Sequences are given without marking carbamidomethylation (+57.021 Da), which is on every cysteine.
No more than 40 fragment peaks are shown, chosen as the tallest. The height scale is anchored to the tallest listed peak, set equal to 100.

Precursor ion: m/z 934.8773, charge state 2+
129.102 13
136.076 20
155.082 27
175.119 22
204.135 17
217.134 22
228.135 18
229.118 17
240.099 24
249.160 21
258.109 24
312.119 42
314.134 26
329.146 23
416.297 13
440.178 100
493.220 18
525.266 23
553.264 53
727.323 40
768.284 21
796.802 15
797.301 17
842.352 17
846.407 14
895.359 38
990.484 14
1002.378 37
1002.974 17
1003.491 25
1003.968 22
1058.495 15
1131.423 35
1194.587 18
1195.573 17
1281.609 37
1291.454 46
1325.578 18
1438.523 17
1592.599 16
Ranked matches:
1. IYGPFCECDSFSCAR [almost certain]
Calculated mass: 1867.7328 Da
Source protein: Integrin beta-5 (Itgb5, O70309)
Species: Mus musculus
Measured neutral mass: 1867.740 Da
Fragment ions: 175.119 -> y1 | 493.220 -> y4 | 727.323 -> y6 | 842.352 -> y7 | 1002.378 -> y8 | 1131.423 -> y9 | 1291.454 -> y10 | 1438.523 -> y11 | 1592.599 -> y13 | 796.802 -> y13^2+ | 249.160 -> a2 | 136.076 -> Imm-Y | 797.301 -> y13^2+ iso1

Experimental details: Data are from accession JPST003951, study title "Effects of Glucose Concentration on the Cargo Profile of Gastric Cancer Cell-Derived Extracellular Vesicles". Origin (species): Mus musculus. Sample conditions: strain: GAN-KP gastric cancer cells; material: extracellular vesicles from conditioned medium. Protein cleavage by trypsin. The instrument in this experiment was Q Exactive.